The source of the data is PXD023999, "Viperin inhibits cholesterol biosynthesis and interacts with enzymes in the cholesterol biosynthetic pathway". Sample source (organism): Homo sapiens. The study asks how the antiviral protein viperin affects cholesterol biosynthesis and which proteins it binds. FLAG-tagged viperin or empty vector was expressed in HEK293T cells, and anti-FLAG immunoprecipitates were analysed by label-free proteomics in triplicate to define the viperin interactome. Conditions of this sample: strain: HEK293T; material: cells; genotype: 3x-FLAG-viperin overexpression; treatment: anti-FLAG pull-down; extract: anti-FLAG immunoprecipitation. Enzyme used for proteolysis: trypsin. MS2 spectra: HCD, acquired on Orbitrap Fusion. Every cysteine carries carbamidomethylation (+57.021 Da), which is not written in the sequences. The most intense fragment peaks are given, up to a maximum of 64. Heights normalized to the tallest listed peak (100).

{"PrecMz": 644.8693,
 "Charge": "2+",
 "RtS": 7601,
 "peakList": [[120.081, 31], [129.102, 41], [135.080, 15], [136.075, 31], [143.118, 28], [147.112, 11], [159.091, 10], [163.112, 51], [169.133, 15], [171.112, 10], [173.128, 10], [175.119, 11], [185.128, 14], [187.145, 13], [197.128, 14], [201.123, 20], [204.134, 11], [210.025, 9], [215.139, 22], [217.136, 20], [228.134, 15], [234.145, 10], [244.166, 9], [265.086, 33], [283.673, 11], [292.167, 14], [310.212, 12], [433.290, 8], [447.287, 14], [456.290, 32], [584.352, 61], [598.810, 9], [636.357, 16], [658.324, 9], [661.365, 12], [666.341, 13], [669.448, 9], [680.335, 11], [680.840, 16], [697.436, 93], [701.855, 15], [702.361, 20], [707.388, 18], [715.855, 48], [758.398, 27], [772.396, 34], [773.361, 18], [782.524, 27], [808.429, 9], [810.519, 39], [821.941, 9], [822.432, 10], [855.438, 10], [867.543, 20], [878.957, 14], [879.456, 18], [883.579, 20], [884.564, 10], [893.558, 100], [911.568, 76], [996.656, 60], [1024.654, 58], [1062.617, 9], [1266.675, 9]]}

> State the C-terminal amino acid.
Aspartate, i.e. D.

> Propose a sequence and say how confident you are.
RIVSQLLTLMD, probability 99%

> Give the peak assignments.
- y2, 265.09
- b5-H2O++, 283.67
- b8-H2O++, 447.29
- b4, 456.29
- b5, 584.35
- prec-NH3++, 636.36
- b6, 697.44
- a7, 782.52
- b7, 810.52
- a8, 883.58
- b8-H2O, 893.56
- b8, 911.57
- a9, 996.66
- b9, 1024.65

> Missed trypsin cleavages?
No cut occurred after R1, so the count is 1.

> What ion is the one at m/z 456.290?
m/z 456.290, ion b4, the first 4 residues (RIVS), charge 1+.

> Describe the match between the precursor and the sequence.
The error is +1.5 ppm relative to the theoretical m/z of 644.8683.

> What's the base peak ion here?
Ion: b8-H2O. m/z: 893.558. Corresponds to the first 8 residues (RIVSQLLT), charge 1+ after loss of water.